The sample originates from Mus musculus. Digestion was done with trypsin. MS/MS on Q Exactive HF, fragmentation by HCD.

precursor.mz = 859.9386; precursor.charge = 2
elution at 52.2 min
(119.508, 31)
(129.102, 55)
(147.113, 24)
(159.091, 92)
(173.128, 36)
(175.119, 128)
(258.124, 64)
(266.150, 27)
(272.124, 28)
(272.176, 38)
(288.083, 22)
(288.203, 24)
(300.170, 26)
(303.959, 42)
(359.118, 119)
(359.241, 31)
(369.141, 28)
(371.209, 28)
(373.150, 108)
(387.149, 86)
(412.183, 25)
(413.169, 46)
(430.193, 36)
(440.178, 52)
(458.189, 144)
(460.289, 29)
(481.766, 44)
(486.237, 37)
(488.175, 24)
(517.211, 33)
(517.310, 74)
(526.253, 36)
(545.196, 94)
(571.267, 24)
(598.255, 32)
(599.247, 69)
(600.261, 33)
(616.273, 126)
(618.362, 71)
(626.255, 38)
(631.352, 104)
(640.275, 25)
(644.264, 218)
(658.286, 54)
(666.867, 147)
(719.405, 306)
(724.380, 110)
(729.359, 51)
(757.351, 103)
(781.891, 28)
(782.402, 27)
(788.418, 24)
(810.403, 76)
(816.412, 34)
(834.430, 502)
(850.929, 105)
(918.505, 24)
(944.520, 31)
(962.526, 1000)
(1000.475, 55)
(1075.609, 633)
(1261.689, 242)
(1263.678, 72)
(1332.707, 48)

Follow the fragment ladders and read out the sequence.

The 2+ precursor at m/z 859.9386 corresponds to a neutral mass of 1717.863 Da.

y series (read from the C-terminus; start 19.018, water plus a proton):
y1 175.119: +156.101 = R
y2 288.203: +113.084 = L/I
y3 359.241: +71.038 = A
y4 460.289: +101.048 = T
y5 517.310: +57.021 = G
y6 618.362: +101.052 = T
y7 719.405: +101.043 = T
y8 834.430: +115.025 = D
y9 962.526: +128.096 = K
y10 1075.609: +113.083 = L/I
y11 1261.689: +186.080 = W
Last y -> MH+ (whole peptide): 457.18 = a gap, not read here

The b-ion series, read from the N-terminus, with a start of 1.007 (one proton):
b? 272.124: +271.117 = a gap, perhaps D + R
b? 387.149: +115.025 = D
b? 458.189: +71.040 = A
b? 644.264: +186.075 = W
b? 757.351: +113.087 = L/I
b? 1000.475: +243.124 = a gap, perhaps D + K, or R + S

These steps get as far as <gap 271.117>DAWLKDTTGTALR, leaving the gaps open. Each L may be isoleucine.

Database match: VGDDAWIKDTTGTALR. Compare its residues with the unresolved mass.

271.117 = VGD (calculated 271.117)
Peptide mass: 1717.864 Da (calculated).

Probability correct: 0.99
Fragment assignments: 129.102 a2 | 159.091 Imm-W | 175.119 y1 | 258.124 int. AW | 272.124 b3 | 272.176 int. WI-CO | 288.083 int. GDD | 288.203 y2 | 300.170 int. WI | 359.118 int. GDDA | 359.241 y3 | 369.141 b4-H2O | 371.209 int. AWI | 373.150 int. DAW | 387.149 b4 | 430.193 a5 | 440.178 b5-H2O | 458.189 b5 | 460.289 y4 | 481.766 y9++ | 486.237 int. DAWI | 488.175 int. DDAW | 517.310 y5 | 616.273 a6 | 618.362 y6 | 626.255 b6-H2O | 631.352 y11++ | 644.264 b6 | 666.867 y12++ | 719.405 y7 | 724.380 y13++ | 729.359 a7 | 757.351 b7 | 781.891 y14++ | 810.403 y15++ | 816.412 y8-H2O | 834.430 y8 | 850.929 precursor-H2O++ | 944.520 y9-H2O | 962.526 y9 | 1000.475 b9 | 1075.609 y10 | 1261.689 y11